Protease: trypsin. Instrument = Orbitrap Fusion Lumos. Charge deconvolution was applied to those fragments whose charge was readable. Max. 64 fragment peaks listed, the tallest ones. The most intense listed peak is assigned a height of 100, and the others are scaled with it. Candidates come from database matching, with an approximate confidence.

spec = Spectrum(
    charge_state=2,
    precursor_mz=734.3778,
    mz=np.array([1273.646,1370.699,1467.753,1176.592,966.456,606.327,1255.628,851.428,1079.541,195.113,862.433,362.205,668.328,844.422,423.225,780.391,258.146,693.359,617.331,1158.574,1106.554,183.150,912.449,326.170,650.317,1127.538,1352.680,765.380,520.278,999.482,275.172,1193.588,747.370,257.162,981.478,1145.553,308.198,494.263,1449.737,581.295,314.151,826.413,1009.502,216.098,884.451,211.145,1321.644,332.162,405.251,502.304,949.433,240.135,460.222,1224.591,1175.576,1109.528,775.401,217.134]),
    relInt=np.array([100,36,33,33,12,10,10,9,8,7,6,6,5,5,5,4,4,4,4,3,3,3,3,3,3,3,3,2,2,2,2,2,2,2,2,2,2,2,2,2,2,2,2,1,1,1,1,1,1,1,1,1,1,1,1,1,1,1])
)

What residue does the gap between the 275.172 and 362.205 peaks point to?
They sit 87.033 apart, and that matches serine (S) (residue mass 87.032).

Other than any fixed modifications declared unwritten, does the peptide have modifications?
No.

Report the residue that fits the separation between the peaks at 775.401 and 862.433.
A difference of 87.032 is observed; it matches serine (S), residue mass 87.032.

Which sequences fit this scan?
1) PPPPIDASSPFSQK: very strong

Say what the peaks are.
1273.65 y12, 1370.70 y13, 1467.75 prec, 1176.59 y11, 966.46 y9, 606.33 y5, 1255.63 y12-H2O, 851.43 y8, 1079.54 y10, 195.11 b2, 862.43 b9, 362.21 y3, 844.42 b9-H2O, 423.23 internal PPID, 780.39 y7, 258.15 y2-NH3, 693.36 y6, 617.33 b6, 1158.57 y11-H2O, 1106.55 b11, 183.15 internal PI-CO, 326.17 internal PID, 1352.68 y13-H2O, 520.28 internal PPPID, 275.17 y2, 1193.59 b12, 257.16 y2-H2O, 308.20 internal PPI, 494.26 internal PPIDA, 581.30 internal PPIDAS, 314.15 internal SPF-H2O, 216.10 internal SQ, 211.15 internal PI, 1321.64 b13, 332.16 internal SPF, 405.25 internal PPPI, 502.30 b5, 949.43 y9-NH3, 460.22 internal PFSQ, 1175.58 b12-H2O, 775.40 b8

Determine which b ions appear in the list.
b2, b5, b6, b8, b9, b11, b12 and b13.

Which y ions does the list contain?
y2, y3, y5, y6, y7, y8, y9, y10, y11, y12 and y13.